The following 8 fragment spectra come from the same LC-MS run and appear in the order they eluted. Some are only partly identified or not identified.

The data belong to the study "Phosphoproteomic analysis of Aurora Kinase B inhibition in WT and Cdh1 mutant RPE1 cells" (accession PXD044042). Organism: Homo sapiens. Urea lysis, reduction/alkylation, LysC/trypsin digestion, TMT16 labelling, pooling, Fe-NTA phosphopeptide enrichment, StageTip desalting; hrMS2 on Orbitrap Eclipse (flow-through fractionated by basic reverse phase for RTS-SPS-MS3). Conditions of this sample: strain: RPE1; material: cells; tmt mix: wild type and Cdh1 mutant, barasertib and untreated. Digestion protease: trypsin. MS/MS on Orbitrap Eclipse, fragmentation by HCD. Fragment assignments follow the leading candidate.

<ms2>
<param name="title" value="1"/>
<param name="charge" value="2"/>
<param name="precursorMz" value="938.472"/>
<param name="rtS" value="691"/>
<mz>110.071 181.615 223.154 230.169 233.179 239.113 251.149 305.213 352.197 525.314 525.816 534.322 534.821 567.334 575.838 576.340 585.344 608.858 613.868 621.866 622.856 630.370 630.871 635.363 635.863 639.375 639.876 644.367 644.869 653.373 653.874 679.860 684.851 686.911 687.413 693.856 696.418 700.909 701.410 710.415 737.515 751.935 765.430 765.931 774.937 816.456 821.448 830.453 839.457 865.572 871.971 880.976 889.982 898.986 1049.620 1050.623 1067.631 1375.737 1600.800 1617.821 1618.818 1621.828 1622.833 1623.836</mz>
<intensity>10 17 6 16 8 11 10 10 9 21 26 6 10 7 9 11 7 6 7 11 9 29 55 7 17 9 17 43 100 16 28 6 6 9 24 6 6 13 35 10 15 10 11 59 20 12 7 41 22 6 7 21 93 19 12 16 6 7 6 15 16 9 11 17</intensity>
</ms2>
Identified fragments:
* 737.515 = b1 +[+304.2071]-K[+304.2071]
* 865.572 = b2 +Q
* 1067.631 = b4 +SD
* 1049.620 = b4-H2O
* 1050.623 = b4-NH3
* 575.838 = b5-H3PO4++
* 644.367 = b6-H3PO4++
* 684.851 = b6-NH3++
* 700.909 = b7-H3PO4++
* 765.430 = b8-H3PO4++
* 110.071 = immonium H
* 305.213 = cleaved tag
* 576.340 = b5-H3PO4++ isotope
Plausible peptides:
#1 [+304.2071]-K[+304.2071]QSDT[+79.9663]HLEET: moderate, 80%
#2 [+304.2071]-K[+304.2071]QS[+79.9663]DTHLEET: very low, 10%
The doubt is over which residue is modified.
Observed mass: 1874.929 Da

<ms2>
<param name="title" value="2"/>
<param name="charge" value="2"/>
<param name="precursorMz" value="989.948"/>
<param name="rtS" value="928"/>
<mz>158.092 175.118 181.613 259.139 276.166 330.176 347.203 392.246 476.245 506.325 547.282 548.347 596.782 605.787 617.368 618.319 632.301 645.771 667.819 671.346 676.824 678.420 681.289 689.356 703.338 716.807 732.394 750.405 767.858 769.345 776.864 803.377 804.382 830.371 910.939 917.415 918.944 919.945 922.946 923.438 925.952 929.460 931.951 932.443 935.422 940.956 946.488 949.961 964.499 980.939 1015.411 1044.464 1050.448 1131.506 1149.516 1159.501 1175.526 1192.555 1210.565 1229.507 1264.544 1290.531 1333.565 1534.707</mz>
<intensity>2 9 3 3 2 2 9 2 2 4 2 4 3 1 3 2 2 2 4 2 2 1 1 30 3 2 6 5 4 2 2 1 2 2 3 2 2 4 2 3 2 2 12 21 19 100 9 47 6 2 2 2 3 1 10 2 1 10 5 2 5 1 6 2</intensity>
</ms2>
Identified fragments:
* 175.118 = y1 +R
* 276.166 = y2 +T
* 347.203 = y3 +A
* 476.245 = y4 +E
* 547.282 = y5 +A
* 618.319 = y6 +A
* 689.356 = y7 +A
* 804.382 = y8 +D
* 935.422 = y9 +M
* 1050.448 = y10 +D
* 1149.516 = y11 +V
* 1264.544 = y12 +D
* 392.246 = b1 +[+304.2071]-S
* 548.347 = b2 +R
* 830.371 = b4 +S[+79.9663]D
* 1044.464 = b6 +VD
* 1290.531 = b8 +MD
* 645.771 = b8++
* 681.289 = b9++ +A
* 716.807 = b10++ +A
* 158.092 = y1-NH3
* 259.139 = y2-NH3
* 330.176 = y3-NH3
* 671.346 = y7-H2O
* 917.415 = y9-H2O
* 1131.506 = y11-H2O
* 1333.565 = y13-H3PO4
* 617.368 = b3-H3PO4
* 732.394 = b4-H3PO4
* 946.488 = b6-H3PO4
* 1192.555 = b8-H3PO4
* 596.782 = b8-H3PO4++
* 632.301 = b9-H3PO4++
* 667.819 = b10-H3PO4++
* 703.338 = b11-H3PO4++
* 1534.707 = b12-H3PO4
* 767.858 = b12-H3PO4++
* 803.377 = b13-H3PO4++
* 940.956 = prec-H3PO4++
* 980.939 = prec-H2O++
Plausible peptides:
#1 [+304.2071]-SRS[+79.9663]DVDMDAAAEATR: very high, 99%
Intensity explained: 67% | Observed mass: 1977.881 Da

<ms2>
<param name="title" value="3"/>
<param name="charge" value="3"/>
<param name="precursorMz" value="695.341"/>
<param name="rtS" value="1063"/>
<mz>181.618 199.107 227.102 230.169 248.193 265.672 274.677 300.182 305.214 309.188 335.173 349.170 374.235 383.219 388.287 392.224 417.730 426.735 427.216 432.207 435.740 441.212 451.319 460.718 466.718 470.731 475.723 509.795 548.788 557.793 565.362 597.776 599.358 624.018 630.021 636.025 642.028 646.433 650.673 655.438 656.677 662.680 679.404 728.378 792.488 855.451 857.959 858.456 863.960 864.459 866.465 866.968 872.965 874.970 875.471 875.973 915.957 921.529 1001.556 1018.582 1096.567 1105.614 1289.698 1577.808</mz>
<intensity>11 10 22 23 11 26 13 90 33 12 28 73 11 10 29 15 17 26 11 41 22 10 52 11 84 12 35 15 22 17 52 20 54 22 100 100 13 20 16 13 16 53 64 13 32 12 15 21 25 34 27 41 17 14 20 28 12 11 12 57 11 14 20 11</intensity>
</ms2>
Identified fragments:
* 451.319 = y1 +K[+304.2071]
* 565.362 = y2 +N
* 679.404 = y3 +N
* 792.488 = y4 +L
* 921.529 = y5 +E
* 1018.582 = y6 +P
* 509.795 = y6++
* 1105.614 = y7 +S
* 1289.698 = y9 +PS
* 1001.556 = y6-NH3
* 265.672 = b2-H3PO4++
* 349.170 = b3-H3PO4++
* 441.212 = b5-H3PO4++
* 597.776 = b8-H3PO4++
* 662.680 = prec-H3PO4+++
* 427.216 = internal SPEL
* 305.214 = cleaved tag
Plausible peptides:
#1 [+304.2071]-S[+79.9663]RS[+79.9663]PSSPELNNK[+304.2071]: high, 95%
Intensity explained: 31% | Observed mass: 2083.001 Da

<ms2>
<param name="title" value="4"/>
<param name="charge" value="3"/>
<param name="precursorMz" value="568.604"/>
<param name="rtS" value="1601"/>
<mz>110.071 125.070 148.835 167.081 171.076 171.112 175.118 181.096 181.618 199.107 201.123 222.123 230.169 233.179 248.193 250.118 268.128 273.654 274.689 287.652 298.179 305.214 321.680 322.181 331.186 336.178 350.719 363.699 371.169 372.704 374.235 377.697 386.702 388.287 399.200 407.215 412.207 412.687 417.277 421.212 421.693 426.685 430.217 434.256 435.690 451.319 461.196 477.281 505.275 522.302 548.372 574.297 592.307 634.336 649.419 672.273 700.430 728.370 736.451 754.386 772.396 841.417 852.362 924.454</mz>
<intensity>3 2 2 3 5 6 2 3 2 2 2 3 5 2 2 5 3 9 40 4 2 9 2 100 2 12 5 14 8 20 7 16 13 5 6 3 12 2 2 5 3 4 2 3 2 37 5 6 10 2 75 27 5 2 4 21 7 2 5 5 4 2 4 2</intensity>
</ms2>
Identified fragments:
* 451.319 = y1 +K[+304.2071]
* 548.372 = y2 +P
* 274.689 = y2++
* 649.419 = y3 +T
* 736.451 = y4 +S
* 505.275 = b2-H3PO4
* 672.273 = b3-H3PO4
* 305.214 = cleaved tag
Plausible peptides:
#1 [+304.2071]-S[+79.9663]MS[+79.9663]PTSTPK[+304.2071]: moderate, 70%
#2 [+304.2071]-S[+79.9663]MSPT[+79.9663]STPK[+304.2071]: very low, 25%
The doubt is over which residue is modified.
Observed mass: 1702.790 Da

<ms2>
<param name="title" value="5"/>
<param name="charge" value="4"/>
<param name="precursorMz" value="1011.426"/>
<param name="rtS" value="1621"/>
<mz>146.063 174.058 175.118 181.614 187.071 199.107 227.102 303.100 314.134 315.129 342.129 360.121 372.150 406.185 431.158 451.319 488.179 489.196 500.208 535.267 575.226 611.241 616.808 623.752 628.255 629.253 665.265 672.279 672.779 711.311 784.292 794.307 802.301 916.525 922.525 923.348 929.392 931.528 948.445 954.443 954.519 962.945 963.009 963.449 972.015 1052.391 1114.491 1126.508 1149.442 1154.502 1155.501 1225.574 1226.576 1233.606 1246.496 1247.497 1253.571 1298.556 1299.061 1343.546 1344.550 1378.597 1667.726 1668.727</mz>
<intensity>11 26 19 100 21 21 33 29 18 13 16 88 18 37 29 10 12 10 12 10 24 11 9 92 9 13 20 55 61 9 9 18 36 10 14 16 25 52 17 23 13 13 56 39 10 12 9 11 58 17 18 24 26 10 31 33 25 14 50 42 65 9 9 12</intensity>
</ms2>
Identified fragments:
* 175.118 = y1 +R
* 406.185 = y3 +C[+57.0215]A
* 665.265 = y6 +SGD
* 794.307 = y7 +E
* 923.348 = y8 +E
* 1052.391 = y9 +E
* 1149.442 = y10 +P
* 575.226 = y10++
* 1246.496 = y11 +P
* 623.752 = y11++
* 1343.546 = y12 +P
* 672.279 = y12++
* 1667.726 = y15 +PQV
* 1298.556 = y24++
* 174.058 = b1 +[+42.0106]-M
* 303.100 = b2 +E
* 360.121 = b3 +G
* 431.158 = b4 +A
* 488.179 = b5 +G
* 802.301 = b8 +ENA
* 784.292 = b8-H2O
* 146.063 = a1
* 187.071 = internal EG
* 199.107 = internal PE-CO
* 227.102 = internal PE
* 314.134 = internal PES
* 315.129 = internal ENA
* 372.150 = internal AGEN
* 672.779 = y12++ isotope
* 1247.497 = y11 isotope
* 1344.550 = y12 isotope
* 1668.727 = y15 isotope
Plausible peptides:
#1 [+42.0106]-MEGAGENAPESSSSAPGSEESARDPQVPPPEEESGDC[+57.0215]AR: high, 90%
Intensity explained: 59% | Observed mass: 4041.675 Da

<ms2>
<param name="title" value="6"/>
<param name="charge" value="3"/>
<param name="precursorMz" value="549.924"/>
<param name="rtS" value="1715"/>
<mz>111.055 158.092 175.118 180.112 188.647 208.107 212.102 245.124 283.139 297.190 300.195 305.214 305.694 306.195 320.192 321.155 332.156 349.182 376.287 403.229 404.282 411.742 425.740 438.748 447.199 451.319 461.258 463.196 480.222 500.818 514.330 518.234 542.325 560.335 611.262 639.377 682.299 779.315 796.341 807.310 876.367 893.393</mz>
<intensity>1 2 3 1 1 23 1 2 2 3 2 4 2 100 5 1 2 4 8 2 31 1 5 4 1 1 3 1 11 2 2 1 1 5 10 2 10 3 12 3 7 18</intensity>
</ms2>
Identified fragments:
* 175.118 = y1 +R
* 349.182 = y3 +SS
* 480.222 = y4 +M
* 611.262 = y5 +M
* 682.299 = y6 +A
* 796.341 = y7 +N
* 893.393 = y8 +P
* 447.199 = y8++
* 404.282 = b1 +[+304.2071]-V
* 158.092 = y1-NH3
* 245.124 = y2-NH3
* 332.156 = y3-NH3
* 463.196 = y4-NH3
* 779.315 = y7-NH3
* 876.367 = y8-NH3
* 560.335 = b3-H3PO4
* 376.287 = a1
* 212.102 = internal PN
* 283.139 = internal PNA
* 305.214 = cleaved tag
Plausible peptides:
#1 [+304.2071]-VSS[+79.9663]PPNAMMSSR: moderate, 80%
#2 [+304.2071]-VS[+79.9663]SPPNAMMSSR: very low, 20%
The doubt is over which residue is modified.
Observed mass: 1646.750 Da

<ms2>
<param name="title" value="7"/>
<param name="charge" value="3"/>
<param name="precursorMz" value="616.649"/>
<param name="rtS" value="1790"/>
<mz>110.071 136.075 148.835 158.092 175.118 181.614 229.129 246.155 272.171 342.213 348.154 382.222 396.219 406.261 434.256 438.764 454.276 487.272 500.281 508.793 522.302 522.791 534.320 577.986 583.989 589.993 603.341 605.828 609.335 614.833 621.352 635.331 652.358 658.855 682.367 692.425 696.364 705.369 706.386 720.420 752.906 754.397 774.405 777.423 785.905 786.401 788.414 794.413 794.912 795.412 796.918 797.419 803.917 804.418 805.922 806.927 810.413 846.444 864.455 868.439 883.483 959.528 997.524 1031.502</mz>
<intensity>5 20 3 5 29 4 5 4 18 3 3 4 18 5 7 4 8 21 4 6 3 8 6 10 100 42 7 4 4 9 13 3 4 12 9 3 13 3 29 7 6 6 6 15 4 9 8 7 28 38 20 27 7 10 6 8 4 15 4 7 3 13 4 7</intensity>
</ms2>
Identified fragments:
* 175.118 = y1 +R
* 246.155 = y2 +A
* 522.302 = y4 +YL
* 609.335 = y5 +S
* 706.386 = y6 +P
* 777.423 = y7 +A
* 434.256 = b1 +[+304.2071]-E
* 635.331 = b3 +SN
* 396.219 = b4++ +R
* 158.092 = y1-NH3
* 229.129 = y2-NH3
* 342.213 = y3-NH3
* 846.444 = y8-H3PO4
* 959.528 = y9-H3PO4
* 658.855 = y12-H3PO4++
* 774.405 = b4-NH3
* 487.272 = b6-H3PO4++
* 522.791 = b7-H3PO4++
* 614.833 = b9-H3PO4++
* 696.364 = b10-H3PO4++
* 752.906 = b11-H3PO4++
* 406.261 = a1
* 583.989 = prec-H3PO4+++
* 348.154 = internal PSY
* 136.075 = immonium Y
Plausible peptides:
#1 [+304.2071]-ESNRLS[+79.9663]APSYLAR: very high, 99%
Intensity explained: 49% | Observed mass: 1846.925 Da

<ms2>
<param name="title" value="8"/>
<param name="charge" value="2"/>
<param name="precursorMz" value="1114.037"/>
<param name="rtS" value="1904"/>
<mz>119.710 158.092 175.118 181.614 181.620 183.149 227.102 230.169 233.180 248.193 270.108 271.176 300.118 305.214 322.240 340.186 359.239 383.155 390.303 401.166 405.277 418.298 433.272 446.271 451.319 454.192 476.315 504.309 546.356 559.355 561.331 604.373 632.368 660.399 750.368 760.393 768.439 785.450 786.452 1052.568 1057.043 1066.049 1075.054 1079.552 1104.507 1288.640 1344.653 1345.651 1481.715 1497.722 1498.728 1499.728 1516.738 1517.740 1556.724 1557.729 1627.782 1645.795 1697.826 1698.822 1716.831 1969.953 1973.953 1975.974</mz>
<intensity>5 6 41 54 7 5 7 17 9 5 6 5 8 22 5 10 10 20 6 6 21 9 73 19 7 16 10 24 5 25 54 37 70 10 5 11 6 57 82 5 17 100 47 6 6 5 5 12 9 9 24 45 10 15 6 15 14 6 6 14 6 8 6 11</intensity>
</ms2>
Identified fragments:
* 175.118 = y1 +R
* 359.239 = y3 +AL
* 446.271 = y4 +S
* 559.355 = y5 +L
* 785.450 = y7 +PE
* 433.272 = b1 +[+304.2071]-Q
* 504.309 = b2 +A
* 561.331 = b3 +G
* 632.368 = b4 +A
* 158.092 = y1-NH3
* 271.176 = y2-NH3
* 1497.722 = y17-H3PO4
* 1344.653 = b14-H3PO4
* 405.277 = a1
* 476.315 = a2
* 604.373 = a4
* 227.102 = internal PE
* 340.186 = internal PEL
* 305.214 = cleaved tag
Plausible peptides:
#1 [+304.2071]-QAGAPGGSSGSGGS[+79.9663]PELSALR: low, 55%
#2 [+304.2071]-QAGAPGGS[+79.9663]SGSGGSPELSALR: very low, 20%
#3 [+304.2071]-QAGAPGGSS[+79.9663]GSGGSPELSALR: very low, 15%
#4 [+304.2071]-QAGAPGGSSGS[+79.9663]GGSPELSALR: very low, 10%
The doubt is over which residue is modified.
Observed mass: 2226.059 Da